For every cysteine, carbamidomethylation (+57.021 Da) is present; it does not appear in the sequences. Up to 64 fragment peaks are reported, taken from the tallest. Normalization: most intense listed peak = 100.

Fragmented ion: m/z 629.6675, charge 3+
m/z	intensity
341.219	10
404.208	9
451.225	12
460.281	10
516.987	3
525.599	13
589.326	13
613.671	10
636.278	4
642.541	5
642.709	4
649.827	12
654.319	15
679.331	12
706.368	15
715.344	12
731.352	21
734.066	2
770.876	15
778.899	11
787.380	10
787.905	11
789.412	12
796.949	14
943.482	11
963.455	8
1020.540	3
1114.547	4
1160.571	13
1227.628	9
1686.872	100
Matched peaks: y4 (460.281), y5 +E (589.326), y10 (1160.571), y14 (1686.872), y13-NH3++ (778.899)
Candidate: SIILYHDEAQKEIAEK (90%)
PTMs: none | Monoisotopic mass: 1885.9785 Da | Precursor mass error: +1.1 ppm | Bond coverage: 4 of 15 | From protein: Peptide methionine sulfoxide reductase MsrA (msrA, A0A1M5UZM1) | Protein positions: 119-134 | Taxon: Flavobacterium johnsoniae | Precursor neutral mass: 1885.981 Da | Stretches of unproven order: S1-I2, I3-H6, D7-K11, I13-K16

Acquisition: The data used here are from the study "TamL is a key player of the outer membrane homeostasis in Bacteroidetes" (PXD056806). Taxon: Flavobacterium johnsoniae. Sample conditions: medium: CYE medium. Protease for the digest: trypsin. Note that the instrument was timsTOF Pro.